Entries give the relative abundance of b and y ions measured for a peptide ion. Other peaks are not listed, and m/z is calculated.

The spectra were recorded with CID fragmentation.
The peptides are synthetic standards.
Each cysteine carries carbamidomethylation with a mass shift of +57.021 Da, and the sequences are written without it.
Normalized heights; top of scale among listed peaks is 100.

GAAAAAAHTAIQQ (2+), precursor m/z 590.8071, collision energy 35
200.103 Th, 1 <b3>
271.140 Th, 2 <b4>
275.135 Th, 23 <y2>
311.159 Th, 1 <b8^2+>
342.177 Th, 2 <b5>
388.219 Th, 13 <y3>
397.201 Th, 1 <b10^2+>
413.214 Th, 3 <b6>
420.222 Th, 1 <y8^2+>
453.743 Th, 7 <b11^2+>
459.256 Th, 2 <y4>
484.251 Th, 2 <b7>
491.259 Th, 2 <y10^2+>
517.773 Th, 16 <b12^2+>
526.778 Th, 3 <y11^2+>
560.304 Th, 3 <y5>
621.310 Th, 3 <b8>
697.363 Th, 3 <y6>
722.358 Th, 2 <b9>
768.400 Th, 5 <y7>
793.395 Th, 25 <b10>
839.437 Th, 5 <y8>
906.479 Th, 100 <b11>
910.474 Th, 3 <y9>
981.511 Th, 1 <y10>
1034.538 Th, 51 <b12>
1052.548 Th, 1 <y11>

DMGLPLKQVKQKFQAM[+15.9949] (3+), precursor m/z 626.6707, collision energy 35
237.090 Th, 1 <y2>
247.075 Th, 6 <b2>
304.096 Th, 16 <b3>
365.149 Th, 1 <y3>
378.210 Th, 1 <b7^2+>
384.689 Th, 1 <y6^2+>
417.180 Th, 4 <b4>
442.239 Th, 1 <b8^2+>
448.737 Th, 1 <y7^2+>
491.773 Th, 1 <b9^2+>
498.271 Th, 1 <y8^2+>
512.217 Th, 2 <y4>
514.233 Th, 1 <b5>
562.300 Th, 2 <y9^2+>
619.850 Th, 1 <b11^2+>
640.312 Th, 3 <y5>
682.890 Th, 2 <y11^2+>
683.897 Th, 2 <b12^2+>
731.416 Th, 100 <y12^2+>
755.412 Th, 1 <b7>
757.432 Th, 1 <b13^2+>
768.371 Th, 5 <y6>
787.958 Th, 4 <y13^2+>
816.469 Th, 38 <y14^2+>
821.461 Th, 5 <b14^2+>
856.979 Th, 9 <b15^2+>
881.989 Th, 1 <y15^2+>
883.471 Th, 1 <b8>
896.466 Th, 2 <y7>
982.539 Th, 2 <b9>
995.534 Th, 1 <y8>
1110.634 Th, 1 <b10>
1123.593 Th, 1 <y9>
1238.693 Th, 1 <b11>
1251.688 Th, 1 <y10>
1364.772 Th, 1 <y11>
1366.787 Th, 1 <b12>
1461.825 Th, 1 <y12>

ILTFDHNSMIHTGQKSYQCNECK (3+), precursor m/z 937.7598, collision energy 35
275.618 Th, 1 <y4^2+>
307.143 Th, 7 <y2>
328.223 Th, 6 <b3>
364.192 Th, 4 <b6^2+>
421.214 Th, 2 <b7^2+>
436.186 Th, 2 <y3>
475.292 Th, 3 <b4>
501.194 Th, 3 <y7^2+>
530.250 Th, 2 <b9^2+>
550.229 Th, 4 <y4>
586.792 Th, 4 <b10^2+>
590.318 Th, 6 <b5>
608.758 Th, 6 <y9^2+>
655.322 Th, 6 <b11^2+>
672.787 Th, 3 <y10^2+>
701.298 Th, 5 <y11^2+>
710.260 Th, 17 <y5>
727.377 Th, 8 <b6>
734.356 Th, 5 <b13^2+>
751.822 Th, 25 <y12^2+>
798.385 Th, 14 <b14^2+>
820.351 Th, 16 <y13^2+>
838.318 Th, 9 <y6>
841.420 Th, 18 <b7>
862.433 Th, 81 <b15^2+>
876.893 Th, 16 <y14^2+>
905.949 Th, 100 <b16^2+>
928.452 Th, 75 <b8>
942.414 Th, 2 <y15^2+>
985.930 Th, 7 <y16^2+>
987.481 Th, 7 <b17^2+>
1001.382 Th, 6 <y7>
1042.951 Th, 17 <y17^2+>
1051.510 Th, 6 <b18^2+>
1059.493 Th, 6 <b9>
1088.414 Th, 22 <y8>
1111.480 Th, 40 <y18^2+>
1131.525 Th, 4 <b19^2+>
1168.994 Th, 8 <y19^2+>
1172.577 Th, 7 <b10>
1188.547 Th, 3 <b20^2+>
1216.509 Th, 7 <y9>
1242.528 Th, 15 <y20^2+>
1253.068 Th, 9 <b21^2+>
1293.052 Th, 27 <y21^2+>
1309.636 Th, 6 <b11>
1344.567 Th, 1 <y10>
1401.589 Th, 4 <y11>
1410.683 Th, 2 <b12>
1502.636 Th, 4 <y12>
1639.695 Th, 3 <y13>

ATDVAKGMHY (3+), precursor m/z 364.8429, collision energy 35
160.074 Th, 1 <y2^2+>
173.092 Th, 9 <b2>
182.081 Th, 3 <y1>
254.105 Th, 1 <y4^2+>
288.119 Th, 1 <b3>
293.663 Th, 1 <b6^2+>
318.152 Th, 1 <y5^2+>
319.140 Th, 1 <y2>
322.174 Th, 1 <b7^2+>
353.671 Th, 4 <y6^2+>
387.187 Th, 1 <b4>
403.205 Th, 9 <y7^2+>
450.181 Th, 1 <y3>
456.224 Th, 3 <b9^2+>
458.225 Th, 1 <b5>
460.718 Th, 100 <y8^2+>
507.202 Th, 4 <y4>
511.242 Th, 43 <y9^2+>
586.320 Th, 1 <b6>
635.297 Th, 1 <y5>
643.341 Th, 1 <b7>
706.334 Th, 1 <y6>
774.381 Th, 1 <b8>
805.403 Th, 1 <y7>

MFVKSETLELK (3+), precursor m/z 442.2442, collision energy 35
147.113 Th, 1 <y1>
195.123 Th, 1 <y3^2+>
260.197 Th, 20 <y2>
279.116 Th, 17 <b2>
297.159 Th, 1 <b5^2+>
302.189 Th, 1 <y5^2+>
361.681 Th, 2 <b6^2+>
366.711 Th, 1 <y6^2+>
378.185 Th, 2 <b3>
389.239 Th, 3 <y3>
410.227 Th, 1 <y7^2+>
412.205 Th, 2 <b7^2+>
468.747 Th, 2 <b8^2+>
474.274 Th, 11 <y8^2+>
502.324 Th, 4 <y4>
506.280 Th, 1 <b4>
523.808 Th, 100 <y9^2+>
533.268 Th, 13 <b9^2+>
593.312 Th, 1 <b5>
603.371 Th, 4 <y5>
722.354 Th, 1 <b6>
732.414 Th, 1 <y6>
819.446 Th, 7 <y7>
823.402 Th, 1 <b7>
936.486 Th, 1 <b8>
947.541 Th, 1 <y8>
1046.609 Th, 1 <y9>
1065.529 Th, 1 <b9>

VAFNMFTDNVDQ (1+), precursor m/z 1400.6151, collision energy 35
475.215 Th, 1 <y4>
563.265 Th, 4 <b5>
691.289 Th, 4 <y6>
710.333 Th, 8 <b6>
811.381 Th, 3 <b7>
838.358 Th, 8 <y7>
926.408 Th, 17 <b8>
969.398 Th, 5 <y8>
1040.451 Th, 20 <b9>
1083.441 Th, 3 <y9>
1139.519 Th, 100 <b10>
1230.510 Th, 7 <y10>
1254.546 Th, 43 <b11>

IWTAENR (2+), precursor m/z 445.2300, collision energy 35
175.119 Th, 1 <y1>
245.124 Th, 1 <y4^2+>
289.162 Th, 3 <y2>
295.648 Th, 1 <y5^2+>
300.171 Th, 53 <b2>
388.688 Th, 3 <y6^2+>
401.218 Th, 7 <b3>
418.204 Th, 4 <y3>
472.255 Th, 1 <b4>
489.242 Th, 10 <y4>
590.289 Th, 100 <y5>
601.298 Th, 2 <b5>
715.341 Th, 1 <b6>
776.369 Th, 4 <y6>

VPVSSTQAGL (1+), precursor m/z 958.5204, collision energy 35
296.197 Th, 2 <b3>
383.229 Th, 6 <b4>
388.219 Th, 9 <y4>
470.261 Th, 7 <b5>
489.267 Th, 8 <y5>
571.309 Th, 7 <b6>
576.299 Th, 7 <y6>
663.331 Th, 45 <y7>
699.367 Th, 61 <b7>
762.399 Th, 6 <y8>
770.404 Th, 100 <b8>
827.426 Th, 44 <b9>
859.452 Th, 21 <y9>

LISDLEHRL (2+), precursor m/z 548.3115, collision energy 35
227.175 Th, 14 <b2>
288.203 Th, 9 <y2>
314.207 Th, 4 <b3>
334.198 Th, 6 <y5^2+>
391.711 Th, 4 <y6^2+>
404.714 Th, 1 <b7^2+>
425.262 Th, 35 <y3>
429.234 Th, 12 <b4>
435.227 Th, 100 <y7^2+>
482.764 Th, 51 <b8^2+>
491.769 Th, 61 <y8^2+>
542.318 Th, 1 <b5>
554.305 Th, 13 <y4>
667.389 Th, 20 <y5>
671.361 Th, 4 <b6>
782.416 Th, 12 <y6>
808.420 Th, 6 <b7>
869.448 Th, 92 <y7>
964.521 Th, 1 <b8>
982.532 Th, 2 <y8>